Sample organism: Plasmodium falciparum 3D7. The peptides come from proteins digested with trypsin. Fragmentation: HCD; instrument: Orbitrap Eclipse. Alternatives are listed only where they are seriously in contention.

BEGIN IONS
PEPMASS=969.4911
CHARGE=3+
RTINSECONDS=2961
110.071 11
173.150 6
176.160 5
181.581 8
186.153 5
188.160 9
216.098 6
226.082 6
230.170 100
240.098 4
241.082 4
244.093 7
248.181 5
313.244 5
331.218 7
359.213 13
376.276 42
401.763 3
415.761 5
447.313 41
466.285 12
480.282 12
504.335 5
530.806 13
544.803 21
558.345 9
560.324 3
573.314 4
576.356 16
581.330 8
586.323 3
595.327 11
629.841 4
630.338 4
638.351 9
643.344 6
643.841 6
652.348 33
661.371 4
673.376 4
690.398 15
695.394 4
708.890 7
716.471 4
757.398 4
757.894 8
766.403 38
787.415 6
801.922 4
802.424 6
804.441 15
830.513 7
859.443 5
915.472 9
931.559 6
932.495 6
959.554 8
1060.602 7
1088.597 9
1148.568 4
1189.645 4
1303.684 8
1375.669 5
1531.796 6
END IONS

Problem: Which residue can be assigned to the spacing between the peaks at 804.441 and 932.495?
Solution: The interval measures 128.054 and matches glutamine (Q), residue mass 128.059.

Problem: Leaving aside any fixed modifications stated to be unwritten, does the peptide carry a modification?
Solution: Yes. To report: a TMT 6/10/11-plex tag on the N-terminus, a TMT 6/10/11-plex tag on K2 and a TMT 6/10/11-plex tag on K19.

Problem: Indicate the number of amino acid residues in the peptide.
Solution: The peptide has 19 residues.

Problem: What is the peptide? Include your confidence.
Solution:
1. [TMT6plex]-EK[TMT6plex]NEETNLDANEEQNNEAK[TMT6plex]: 99%

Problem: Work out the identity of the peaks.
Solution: 376.276 [y1]; 447.313 [y2]; 576.356 [y3]; 690.398 [y4]; 804.441 [y5]; 932.495 [y6]; 1375.669 [y10]; 359.213 [b1]; 716.471 [b2]; 830.513 [b3]; 415.761 [b3²⁺]; 959.554 [b4]; 480.282 [b4²⁺]; 1088.597 [b5]; 544.803 [b5²⁺]; 1189.645 [b6]; 595.327 [b6²⁺]; 1303.684 [b7]; 652.348 [b7²⁺]; 708.890 [b8²⁺]; 1531.796 [b9]; 766.403 [b9²⁺]; 801.922 [b10²⁺]; 558.345 [y3-H2O]; 673.376 [y4-NH3]; 787.415 [y5-NH3]; 915.472 [y6-NH3]; 586.323 [b6-H2O²⁺]; 643.344 [b7-H2O²⁺]; 643.841 [b7-NH3²⁺]; 757.398 [b9-H2O²⁺]; 757.894 [b9-NH3²⁺]; 331.218 [a1]; 931.559 [a4]; 1060.602 [a5]; 216.098 [internal-TN]; 226.082 [internal-NE-H2O]; 244.093 [internal-NE]; 230.170 [cleaved tag]; 802.424 [b10²⁺ isotope]

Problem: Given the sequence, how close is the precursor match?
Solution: Referenced to the computed m/z of 969.4909, the error is +0.2 ppm.

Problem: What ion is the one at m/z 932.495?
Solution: The ion at m/z 932.495 is y6, corresponding to the last 6 residues (QNNEAK), charge 1+.

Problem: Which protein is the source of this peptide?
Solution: Heat shock protein 110 (PF3D7_0708800, Q8IC01), residues 836 to 854.